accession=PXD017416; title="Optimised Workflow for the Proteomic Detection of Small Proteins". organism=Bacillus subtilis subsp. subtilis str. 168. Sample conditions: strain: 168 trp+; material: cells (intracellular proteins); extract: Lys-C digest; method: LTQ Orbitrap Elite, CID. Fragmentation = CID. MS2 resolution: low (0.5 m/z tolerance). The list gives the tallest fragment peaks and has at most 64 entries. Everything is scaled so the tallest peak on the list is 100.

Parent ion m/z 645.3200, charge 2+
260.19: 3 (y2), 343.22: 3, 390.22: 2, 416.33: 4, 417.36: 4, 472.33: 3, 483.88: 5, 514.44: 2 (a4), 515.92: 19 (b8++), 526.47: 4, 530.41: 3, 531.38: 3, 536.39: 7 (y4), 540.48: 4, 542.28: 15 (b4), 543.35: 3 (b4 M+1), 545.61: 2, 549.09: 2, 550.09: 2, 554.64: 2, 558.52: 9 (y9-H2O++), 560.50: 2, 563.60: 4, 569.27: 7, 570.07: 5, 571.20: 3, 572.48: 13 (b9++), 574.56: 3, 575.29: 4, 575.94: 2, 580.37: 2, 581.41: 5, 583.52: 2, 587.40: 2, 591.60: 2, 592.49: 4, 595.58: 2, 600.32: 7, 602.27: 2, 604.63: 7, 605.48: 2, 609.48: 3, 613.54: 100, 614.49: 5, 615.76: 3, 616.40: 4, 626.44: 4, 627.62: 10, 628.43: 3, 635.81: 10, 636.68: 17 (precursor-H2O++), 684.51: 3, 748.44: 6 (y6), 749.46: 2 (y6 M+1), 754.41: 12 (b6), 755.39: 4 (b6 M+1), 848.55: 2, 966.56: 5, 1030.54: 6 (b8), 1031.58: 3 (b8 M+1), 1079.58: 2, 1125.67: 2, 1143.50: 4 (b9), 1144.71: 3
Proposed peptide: RTFHPDM(ox)EIK
Conf.: outside chance, 25%